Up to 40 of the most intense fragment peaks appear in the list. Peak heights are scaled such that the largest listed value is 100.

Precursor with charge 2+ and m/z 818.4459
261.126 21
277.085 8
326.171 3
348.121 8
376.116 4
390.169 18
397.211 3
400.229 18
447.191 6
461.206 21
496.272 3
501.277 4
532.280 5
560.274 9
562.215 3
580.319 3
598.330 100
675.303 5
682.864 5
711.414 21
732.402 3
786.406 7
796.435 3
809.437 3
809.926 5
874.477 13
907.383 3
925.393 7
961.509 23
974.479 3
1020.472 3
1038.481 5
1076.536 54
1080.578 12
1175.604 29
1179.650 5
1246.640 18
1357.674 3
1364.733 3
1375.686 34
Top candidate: ATVGQVGNIEHEIIR, probability 90%
PTMs: none | Explained intensity: 9% | Cleavages seen: 5 of 14 | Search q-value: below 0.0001 | Protein: Large ribosomal subunit protein uL2 (rplB, Q1D772) | Precursor neutral mass: 1634.877 Da | Order not fixed by the main ion series: A1-T2, G4-Q5, G7-I9, E10-R15
Matched peaks: y_6 796.435, y_9 1080.578, y_10 1179.650, y_12 1364.733, y_12(2+) 682.864, y_13(2+) 732.402, y_9-NH3(2+) 532.280, parent-H2O(2+) 809.437, parent-NH3(2+) 809.926
Probably mixed in: LM[+15.9949]EAVDSYIPTPQR, 2+, precursor 818.41. Ions: b_2 261.126, b_3 390.169, y_3 400.229, b_4 461.206, y_4 501.277, b_5 560.274, y_5 598.330, b_6 675.303, y_6 711.414, y_7 874.477, b_8 925.393, y_8 961.509, b_9 1038.481, y_9 1076.536, y_10 1175.604, y_11 1246.640, y_12 1375.686

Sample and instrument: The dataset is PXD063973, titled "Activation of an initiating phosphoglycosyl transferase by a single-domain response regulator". Sampled organism(s): Myxococcus xanthus DK 1622. Sample details: strain: DK1622 background; material: cells. The peptides result from digestion with trypsin. Precursors were fragmented using HCD; instrument: Orbitrap Exploris 480.